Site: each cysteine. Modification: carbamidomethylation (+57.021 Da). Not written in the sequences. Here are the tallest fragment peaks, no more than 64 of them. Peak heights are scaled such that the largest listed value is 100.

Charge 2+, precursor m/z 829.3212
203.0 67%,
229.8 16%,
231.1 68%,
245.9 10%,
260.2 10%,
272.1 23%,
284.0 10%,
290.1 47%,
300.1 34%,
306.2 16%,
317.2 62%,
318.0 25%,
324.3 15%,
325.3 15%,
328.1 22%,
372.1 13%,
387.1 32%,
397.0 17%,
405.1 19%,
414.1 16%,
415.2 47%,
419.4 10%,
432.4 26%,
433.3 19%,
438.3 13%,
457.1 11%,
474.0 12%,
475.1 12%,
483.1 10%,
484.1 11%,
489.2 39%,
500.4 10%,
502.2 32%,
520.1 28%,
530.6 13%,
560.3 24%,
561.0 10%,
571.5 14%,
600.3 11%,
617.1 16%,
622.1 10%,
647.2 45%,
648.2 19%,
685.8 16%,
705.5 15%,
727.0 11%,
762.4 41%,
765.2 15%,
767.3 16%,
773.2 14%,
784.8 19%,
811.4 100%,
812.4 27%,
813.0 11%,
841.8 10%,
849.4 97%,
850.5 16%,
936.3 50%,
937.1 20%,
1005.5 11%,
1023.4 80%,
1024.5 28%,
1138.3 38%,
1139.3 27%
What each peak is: 260.2 (y2 +LK) | 317.2 (y3 +G) | 432.4 (y4 +D) | 489.2 (y5 +G) | 560.3 (y6 +A) | 647.2 (y7 +S) | 762.4 (y8 +D) | 849.4 (y9 +S) | 936.3 (y10 +S) | 1023.4 (y11 +S) | 1138.3 (y12 +D) | 231.1 (b2 +DD) | 520.1 (b5 +SDS) | 414.1 (y4-H2O) | 502.2 (b5-H2O) | 617.1 (b6-H2O) | 203.0 (a2) | 290.1 (a3) | 405.1 (a4) | 300.1 (b3-H2O or y3-NH3) | 415.2 (b4-H2O or y4-NH3) | 648.2 (y7 13C) | 850.5 (y9 13C) | 937.1 (y10 13C) | 1024.5 (y11 13C) | 1139.3 (y12 13C)
Rank 1: DDSDSDSSSDSAGDGLK
Match confidence: 99%
Could also be: -
Modified residues: none | Mass error: +2.6 ppm | Share of listed intensity explained: 61% | Bonds covered: 12 of 16 | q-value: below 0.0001 | Protein: Uncharacterized membrane protein YrrS (yrrS, O32031) | Protein positions: 107-123 | Species: Bacillus subtilis | Observed mass: 1656.628 Da | Order taken from the database: S3-S5, L16-K17

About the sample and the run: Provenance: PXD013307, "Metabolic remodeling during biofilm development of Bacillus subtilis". The sample was prepared from Bacillus subtilis subsp. subtilis NCIB 3610 = ATCC 6051 = DSM 10. Enzyme used for proteolysis: trypsin. The technique used to fragment the peptides was HCD. Fragments were measured at unit resolution, so match them within 0.5 m/z.